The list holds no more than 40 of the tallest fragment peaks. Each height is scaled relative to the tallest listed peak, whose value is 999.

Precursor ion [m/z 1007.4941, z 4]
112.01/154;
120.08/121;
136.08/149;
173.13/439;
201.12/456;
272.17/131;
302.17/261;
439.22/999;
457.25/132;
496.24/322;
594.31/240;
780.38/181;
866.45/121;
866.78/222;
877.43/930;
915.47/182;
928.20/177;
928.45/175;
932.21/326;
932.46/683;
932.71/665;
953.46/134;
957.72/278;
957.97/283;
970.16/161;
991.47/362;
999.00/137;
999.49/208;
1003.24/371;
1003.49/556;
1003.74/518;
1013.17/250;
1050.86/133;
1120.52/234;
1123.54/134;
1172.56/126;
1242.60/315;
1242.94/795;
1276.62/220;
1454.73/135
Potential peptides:
1) SLTPLFKTGEHQDFKNRSLYYAFYENPGEHNAPR (confidence 90%)
Formula: C183H264N50O54 | Monoisotopic mass: 4025.9449 Da | Mass error: +0.6 ppm | Backbone bonds with an ion: 14 of 33 | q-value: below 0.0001 | Organism: Akkermansia muciniphila | Neutral mass: 4025.947 Da
Labelled peaks: y8 2+ (439.22), y8 (877.43), y31 3+ isotope (1242.94), y31 4+ isotope (932.46), y31 4+ 2nd isotope (932.71), prec-NH3 4+ isotope (1003.49), prec-NH3 4+ 2nd isotope (1003.74), b2 (201.12), a2 (173.13), prec-NH3 4+ (1003.24), y9 (991.47), y31 4+ (932.21), y9 2+ (496.24), y31 3+ (1242.60), b3 (302.17), y5 (594.31), y10 (1120.52), b22 3+ isotope (866.78), b23 3+ (915.47), y7 (780.38), Imm-Y (136.08), b13 (1454.73), y28 3+ (1123.54), b26 3+ (1050.86), y4 (457.25), y2 (272.17), y29 3+ (1172.56), b22 3+ (866.45), Imm-F (120.08)

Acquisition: Source organism: Akkermansia muciniphila ATCC BAA-835. The proteins were cleaved with trypsin. Fragmentation: HCD; instrument: Orbitrap Exploris 480.